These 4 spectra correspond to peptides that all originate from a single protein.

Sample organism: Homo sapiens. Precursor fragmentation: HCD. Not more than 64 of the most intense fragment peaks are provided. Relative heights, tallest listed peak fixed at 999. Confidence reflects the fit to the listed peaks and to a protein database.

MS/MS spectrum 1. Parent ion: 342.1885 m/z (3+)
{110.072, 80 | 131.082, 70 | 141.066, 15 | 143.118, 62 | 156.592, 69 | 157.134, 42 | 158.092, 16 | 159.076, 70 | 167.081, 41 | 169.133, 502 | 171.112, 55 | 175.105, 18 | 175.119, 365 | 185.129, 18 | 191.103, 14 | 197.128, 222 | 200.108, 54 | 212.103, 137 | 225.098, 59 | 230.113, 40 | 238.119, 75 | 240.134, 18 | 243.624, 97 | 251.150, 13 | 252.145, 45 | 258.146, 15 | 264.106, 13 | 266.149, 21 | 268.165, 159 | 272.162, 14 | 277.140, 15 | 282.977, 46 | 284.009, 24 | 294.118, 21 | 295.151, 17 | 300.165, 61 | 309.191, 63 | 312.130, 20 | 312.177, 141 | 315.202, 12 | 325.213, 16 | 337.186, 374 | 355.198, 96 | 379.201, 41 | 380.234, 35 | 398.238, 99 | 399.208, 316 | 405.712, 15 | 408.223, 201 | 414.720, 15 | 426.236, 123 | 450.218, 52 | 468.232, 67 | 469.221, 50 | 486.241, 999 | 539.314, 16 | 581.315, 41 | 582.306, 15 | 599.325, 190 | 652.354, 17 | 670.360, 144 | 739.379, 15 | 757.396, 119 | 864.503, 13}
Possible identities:
#1 PVASALSSHR (0.99)
Fragment annotation: 175.119 [y1+ +R]; 312.177 [y2+ +H]; 156.592 [y2++]; 399.208 [y3+ +S]; 200.108 [y3++]; 486.241 [y4+ +S]; 243.624 [y4++]; 599.325 [y5+ +L]; 300.165 [y5++]; 670.360 [y6+ +A]; 757.396 [y7+ +S]; 379.201 [y7++]; 414.720 [y8++ +A]; 197.128 [b2+ +PV]; 268.165 [b3+ +A]; 355.198 [b4+ +S]; 426.236 [b5+ +A]; 539.314 [b6+ +L]; 158.092 [y1-NH3+]; 295.151 [y2-NH3+]; 191.103 [y3-H2O++]; 468.232 [y4-H2O+]; 581.315 [y5-H2O+]; 652.354 [y6-H2O+]; 739.379 [y7-H2O+]; 405.712 [y8-H2O++]; 337.186 [b4-H2O+]; 408.223 [b5-H2O+]; 169.133 [a2+]; 398.238 [a5+]; 131.082 [internal AS-CO]; 141.066 [internal AS-H2O]; 143.118 [internal VA-CO]; 157.134 [internal AL-CO]; 159.076 [internal AS]; 171.112 [internal VA]; 185.129 [internal AL]; 212.103 [internal ASA-H2O]; 225.098 [internal SH]; 230.113 [internal ASA]; 240.134 [internal VAS-H2O]; 258.146 [internal VAS]; 272.162 [internal SAL]; 294.118 [internal SSH-H2O]; 312.130 [internal SSH]; 110.072 [Imm-H]

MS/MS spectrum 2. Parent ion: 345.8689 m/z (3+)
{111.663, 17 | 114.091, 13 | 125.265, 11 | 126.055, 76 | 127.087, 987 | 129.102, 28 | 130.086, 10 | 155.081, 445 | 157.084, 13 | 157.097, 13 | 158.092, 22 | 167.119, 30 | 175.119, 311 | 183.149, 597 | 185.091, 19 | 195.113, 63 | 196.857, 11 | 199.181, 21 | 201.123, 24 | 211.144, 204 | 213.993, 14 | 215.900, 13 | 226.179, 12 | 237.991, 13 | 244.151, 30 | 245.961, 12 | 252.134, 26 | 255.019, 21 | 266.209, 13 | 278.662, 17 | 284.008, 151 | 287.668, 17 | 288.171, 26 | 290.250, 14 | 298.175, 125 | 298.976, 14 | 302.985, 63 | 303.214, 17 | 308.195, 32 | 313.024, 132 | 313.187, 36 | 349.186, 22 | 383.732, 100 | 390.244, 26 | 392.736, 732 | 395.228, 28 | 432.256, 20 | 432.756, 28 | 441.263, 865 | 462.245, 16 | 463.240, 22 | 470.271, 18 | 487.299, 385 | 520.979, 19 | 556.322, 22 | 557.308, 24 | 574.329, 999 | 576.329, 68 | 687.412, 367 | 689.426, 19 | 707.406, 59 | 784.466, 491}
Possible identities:
#1 GPPPISPSKR (0.99)
Fragment annotation: 175.119 [y1+ +R]; 303.214 [y2+ +K]; 390.244 [y3+ +S]; 487.299 [y4+ +P]; 244.151 [y4++]; 574.329 [y5+ +S]; 287.668 [y5++]; 687.412 [y6+ +I]; 784.466 [y7+ +P]; 392.736 [y7++]; 441.263 [y8++ +P]; 155.081 [b2+ +GP]; 252.134 [b3+ +P]; 349.186 [b4+ +P]; 158.092 [y1-NH3+]; 470.271 [y4-NH3+]; 556.322 [y5-H2O+]; 557.308 [y5-NH3+]; 278.662 [y5-H2O++]; 383.732 [y7-H2O++]; 432.256 [y8-H2O++]; 127.087 [a2+]; 157.097 [internal SP-CO]; 167.119 [internal PP-CO]; 183.149 [internal PI-CO]; 185.091 [internal SP]; 195.113 [internal PP]; 201.123 [internal IS]; 211.144 [internal PI]; 298.175 [internal PIS]; 308.195 [internal PPI]; 313.187 [internal PSK]; 395.228 [internal PPIS]

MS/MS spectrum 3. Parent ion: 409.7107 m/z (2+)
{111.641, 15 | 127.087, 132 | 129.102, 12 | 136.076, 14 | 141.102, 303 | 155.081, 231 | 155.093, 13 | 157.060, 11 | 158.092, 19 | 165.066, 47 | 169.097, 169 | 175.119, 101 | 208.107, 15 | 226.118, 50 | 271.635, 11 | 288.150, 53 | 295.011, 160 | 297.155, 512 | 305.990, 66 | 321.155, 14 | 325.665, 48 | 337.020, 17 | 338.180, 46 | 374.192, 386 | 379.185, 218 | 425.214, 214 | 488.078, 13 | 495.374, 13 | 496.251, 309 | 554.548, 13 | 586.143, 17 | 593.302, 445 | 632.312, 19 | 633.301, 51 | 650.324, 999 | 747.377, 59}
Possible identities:
#1 APGPASYR (0.99)
Fragment annotation: 175.119 [y1+ +R]; 338.180 [y2+ +Y]; 425.214 [y3+ +S]; 496.251 [y4+ +A]; 593.302 [y5+ +P]; 297.155 [y5++]; 650.324 [y6+ +G]; 325.665 [y6++]; 747.377 [y7+ +P]; 374.192 [y7++]; 169.097 [b2+ +AP]; 226.118 [b3+ +G]; 158.092 [y1-NH3+]; 321.155 [y2-NH3+]; 288.150 [y5-H2O++]; 632.312 [y6-H2O+]; 633.301 [y6-NH3+]; 208.107 [b3-H2O+]; 141.102 [a2+]; 127.087 [internal PG-CO]; 155.081 [internal PG]; 136.076 [Imm-Y]

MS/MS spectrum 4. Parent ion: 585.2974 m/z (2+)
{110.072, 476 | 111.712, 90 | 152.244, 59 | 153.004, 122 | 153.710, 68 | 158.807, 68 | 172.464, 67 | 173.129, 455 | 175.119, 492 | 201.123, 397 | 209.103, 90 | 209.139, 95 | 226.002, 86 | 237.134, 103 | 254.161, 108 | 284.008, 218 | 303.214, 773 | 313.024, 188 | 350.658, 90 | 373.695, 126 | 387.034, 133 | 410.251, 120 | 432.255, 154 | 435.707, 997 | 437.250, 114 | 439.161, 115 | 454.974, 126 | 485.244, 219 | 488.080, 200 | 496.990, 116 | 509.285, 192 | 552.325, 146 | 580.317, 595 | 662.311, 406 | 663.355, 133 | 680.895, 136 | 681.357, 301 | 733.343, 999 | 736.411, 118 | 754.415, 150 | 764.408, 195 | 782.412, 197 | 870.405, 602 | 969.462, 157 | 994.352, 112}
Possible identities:
#1 SLVHADDEKR (0.99)
Fragment annotation: 175.119 [y1+ +R]; 303.214 [y2+ +K]; 432.255 [y3+ +E]; 662.311 [y5+ +DD]; 733.343 [y6+ +A]; 870.405 [y7+ +H]; 435.707 [y7++]; 485.244 [y8++ +V]; 201.123 [b2+ +SL]; 437.250 [b4+ +VH]; 173.129 [a2+]; 209.103 [internal HA]; 209.139 [internal VH-CO]; 237.134 [internal VH]; 110.072 [Imm-H]

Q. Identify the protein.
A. Transcription cofactor vestigial-like protein 4 (VGLL4, Q14135).

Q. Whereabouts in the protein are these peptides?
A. SLVHADDEKR (13-22), PVASALSSHR (36-45), GPPPISPSKR (47-56), APGPASYR (189-196).

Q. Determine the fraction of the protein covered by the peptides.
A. 38 of 290 residues, which is 13%.